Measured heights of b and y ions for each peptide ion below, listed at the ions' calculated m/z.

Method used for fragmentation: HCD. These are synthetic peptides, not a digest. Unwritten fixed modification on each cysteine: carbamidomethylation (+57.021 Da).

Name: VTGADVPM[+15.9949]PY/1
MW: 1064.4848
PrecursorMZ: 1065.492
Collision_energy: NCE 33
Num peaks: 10
201.123 4 b2
258.145 1 b3
279.134 100 y2
329.182 2 b4
444.209 33 b5
523.222 97 y4
543.277 12 b6
622.291 5 y5
640.330 4 b7
787.365 4 b8

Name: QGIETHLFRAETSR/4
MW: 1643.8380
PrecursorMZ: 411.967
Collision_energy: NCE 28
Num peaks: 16
175.119 4 y1
282.143 4 y5^2+
360.193 5 y6^2+
363.199 6 y3
372.868 45 y9^3+
406.551 58 y10^3+
433.728 50 y7^2+
449.565 48 y11^3+
487.260 16 y12^3+
490.270 100 y8^2+
492.241 2 y4
506.267 20 y13^3+
558.799 36 y9^2+
563.278 4 y5
609.323 30 y10^2+
673.844 29 y11^2+

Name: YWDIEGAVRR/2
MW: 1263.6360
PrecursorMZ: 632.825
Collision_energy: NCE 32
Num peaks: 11
175.119 76 y1
279.677 20 y5^2+
350.150 22 b2
400.741 100 y7^2+
465.177 54 b3
551.294 28 y9^2+
558.347 23 y5
687.390 19 y6
800.474 11 y7
915.501 35 y8
1090.532 15 b9